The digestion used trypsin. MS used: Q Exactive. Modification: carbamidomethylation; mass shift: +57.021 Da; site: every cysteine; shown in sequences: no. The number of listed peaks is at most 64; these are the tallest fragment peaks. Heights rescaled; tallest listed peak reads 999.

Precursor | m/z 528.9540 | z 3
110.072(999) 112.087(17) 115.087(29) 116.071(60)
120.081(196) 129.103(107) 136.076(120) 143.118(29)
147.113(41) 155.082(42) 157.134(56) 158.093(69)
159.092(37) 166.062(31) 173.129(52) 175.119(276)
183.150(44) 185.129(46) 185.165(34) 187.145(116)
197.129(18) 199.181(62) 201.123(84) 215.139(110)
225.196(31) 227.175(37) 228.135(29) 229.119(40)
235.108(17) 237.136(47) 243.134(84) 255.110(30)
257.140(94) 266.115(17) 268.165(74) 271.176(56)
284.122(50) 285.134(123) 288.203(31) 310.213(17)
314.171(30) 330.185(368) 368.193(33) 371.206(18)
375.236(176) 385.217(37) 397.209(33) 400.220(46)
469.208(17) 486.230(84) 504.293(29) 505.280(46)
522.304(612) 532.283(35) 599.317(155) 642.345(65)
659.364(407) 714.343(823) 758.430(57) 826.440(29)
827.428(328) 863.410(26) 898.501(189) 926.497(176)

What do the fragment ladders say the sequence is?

A neutral mass of 1583.840 Da follows from the precursor at m/z 528.9540 with charge 3+.

y ladder from the C-terminus, baseline water + proton = 19.018:
y1 175.119: +156.101 = R
y2 288.203: +113.084 = L/I
y3 375.236: +87.033 = S
y4 522.304: +147.068 = F
y5 659.364: +137.060 = H
y6 758.430: +99.066 = V
Remaining mass between the last y ion and MH+: 826.42 = an open gap

b series, read from the N-terminus, starting from a proton (1.007):
b2 229.119: +228.112 = possibly D + L/I, or E + V, or M + P (order not shown)
b3 385.217: +156.098 = R
b5 599.317: +214.100 = possibly D + V (order not shown)
b6 714.343: +115.026 = D
b7 827.428: +113.085 = L/I
b8 926.497: +99.069 = V

That gives <gap 228.112>R<gap 214.100>DLVHFSLR; these steps do not settle the rest. Leu and Ile weigh the same, so both are written L.

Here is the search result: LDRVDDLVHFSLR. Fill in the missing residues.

228.112 = LD (calculated 228.111)
214.100 = VD (calculated 214.095)
Calculated mass 1583.842 Da; observed 1583.840 Da.

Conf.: confident, 99%
Assignments:
immonium H	110.07
immonium R-NH3	112.09
immonium F	120.08
y1-NH3	158.09
y1	175.12
a2	201.12
b2	229.12
int(FS)	235.11
int(VH)	237.14
int(HF-CO)	257.14
y2-NH3	271.18
int(HF)	285.13
y2	288.20
y5++	330.19
b3-NH3	368.19
y6-NH3++	371.21
y3	375.24
b3	385.22
int(DRVD)	486.23
y4-H2O	504.29
y4-NH3	505.28
y4	522.30
b9++	532.28
b5	599.32
y5	659.36
b6	714.34
y6	758.43
b7	827.43
a8	898.50
b8	926.50